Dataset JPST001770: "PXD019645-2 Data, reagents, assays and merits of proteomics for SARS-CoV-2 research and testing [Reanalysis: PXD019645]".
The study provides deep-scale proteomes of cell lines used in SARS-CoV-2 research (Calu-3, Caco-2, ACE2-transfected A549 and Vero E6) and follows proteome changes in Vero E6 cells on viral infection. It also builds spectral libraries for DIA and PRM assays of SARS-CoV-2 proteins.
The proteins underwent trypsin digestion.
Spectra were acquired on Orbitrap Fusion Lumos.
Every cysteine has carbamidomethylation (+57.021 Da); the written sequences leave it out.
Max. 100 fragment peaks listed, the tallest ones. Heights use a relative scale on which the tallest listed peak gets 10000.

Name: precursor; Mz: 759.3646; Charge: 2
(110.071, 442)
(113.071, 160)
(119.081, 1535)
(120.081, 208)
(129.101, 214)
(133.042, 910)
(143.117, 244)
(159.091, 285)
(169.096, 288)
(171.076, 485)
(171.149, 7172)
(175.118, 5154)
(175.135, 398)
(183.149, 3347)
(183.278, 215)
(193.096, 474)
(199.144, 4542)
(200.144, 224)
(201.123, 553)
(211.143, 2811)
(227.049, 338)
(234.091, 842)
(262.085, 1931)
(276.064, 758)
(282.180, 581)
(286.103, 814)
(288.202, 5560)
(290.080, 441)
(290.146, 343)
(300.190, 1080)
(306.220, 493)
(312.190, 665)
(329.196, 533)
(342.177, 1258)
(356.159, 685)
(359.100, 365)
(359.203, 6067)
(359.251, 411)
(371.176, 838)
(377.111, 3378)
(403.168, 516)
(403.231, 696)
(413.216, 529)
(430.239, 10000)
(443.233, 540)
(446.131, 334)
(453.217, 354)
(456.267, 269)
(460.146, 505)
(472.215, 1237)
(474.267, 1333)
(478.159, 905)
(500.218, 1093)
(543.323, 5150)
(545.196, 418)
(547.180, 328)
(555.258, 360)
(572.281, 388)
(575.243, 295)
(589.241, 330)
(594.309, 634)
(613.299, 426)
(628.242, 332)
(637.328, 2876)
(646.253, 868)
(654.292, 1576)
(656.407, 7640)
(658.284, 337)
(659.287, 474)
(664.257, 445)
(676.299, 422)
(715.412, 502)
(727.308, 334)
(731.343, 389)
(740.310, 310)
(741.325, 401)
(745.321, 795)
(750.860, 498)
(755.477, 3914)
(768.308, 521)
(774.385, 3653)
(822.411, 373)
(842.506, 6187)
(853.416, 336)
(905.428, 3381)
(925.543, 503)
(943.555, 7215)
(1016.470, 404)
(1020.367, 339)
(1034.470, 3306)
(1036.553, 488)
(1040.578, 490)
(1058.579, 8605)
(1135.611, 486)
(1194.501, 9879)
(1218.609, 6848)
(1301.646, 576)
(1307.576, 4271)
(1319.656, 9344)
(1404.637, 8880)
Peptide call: LPLCEMHYALDR
Estimated probability: 99%
Mods: only the fixed ones; Formula: C66H104N18O19S2; Precursor mass error: -1.3 ppm; Explained intensity: 31%; Neutral mass: 1516.715 Da; Order not shown by the fragments: none
Marked peaks:
  110.071 immonium H
  133.042 immonium C(cam)
  175.118 y1+
  183.149 a2+
  211.143 b2+
  290.146 y2+
  306.220 b3-H2O+
  371.176 internal PLC
  403.231 y3+
  453.217 y7++
  474.267 y4+
  500.218 internal PLCE
  589.241 y9-NH3++
  613.299 b5+
  637.328 y5+
  654.292 y10++
  774.385 y6+
  905.428 y7+
  1034.470 y8+
  1194.501 y9+
  1307.576 y10+
  1404.637 y11+
Looks chimeric with: VVTCDTSVLIAPSR, 2+, precursor 759.40. Ions: b2+ 199.144, b3+ 300.190, y3+ 359.203, y4+ 430.239, y5+ 543.323, y6+ 656.407, b6+ 676.299, y7+ 755.477, y8+ 842.506, y9+ 943.555, y10+ 1058.579, y11+ 1218.609, y12+ 1319.656